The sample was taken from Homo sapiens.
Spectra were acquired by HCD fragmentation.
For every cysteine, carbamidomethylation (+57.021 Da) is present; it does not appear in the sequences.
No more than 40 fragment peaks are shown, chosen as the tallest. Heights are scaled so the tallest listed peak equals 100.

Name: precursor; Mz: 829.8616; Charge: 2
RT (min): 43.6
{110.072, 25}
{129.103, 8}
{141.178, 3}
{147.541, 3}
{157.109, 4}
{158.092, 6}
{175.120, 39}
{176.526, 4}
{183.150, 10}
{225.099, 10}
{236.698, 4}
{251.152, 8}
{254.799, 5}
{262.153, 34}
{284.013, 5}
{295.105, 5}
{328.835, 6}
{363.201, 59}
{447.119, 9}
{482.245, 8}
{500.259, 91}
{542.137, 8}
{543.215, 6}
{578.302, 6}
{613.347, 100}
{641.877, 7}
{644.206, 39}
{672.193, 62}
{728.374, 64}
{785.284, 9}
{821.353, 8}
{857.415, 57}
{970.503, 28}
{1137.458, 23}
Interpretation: (+43.01)-N(+0.98)CPICLEDIHTSR, probability 80% / (+43.01)-NCPICLEDIHTSR at M+1, probability 10%
The 1 Da shift has two readings: isotope or deamidation.
Protein's organism: Homo sapiens
Marked peaks (first sequence):
110.072,imm(H)
157.109,y1-H2O
158.092,y1-NH3
175.120,y1
251.152,int(IH)
262.153,y2
363.201,y3
482.245,y4-H2O
500.259,y4
613.347,y5
728.374,y6
821.353,p-NH3^2
857.415,y7
970.503,y8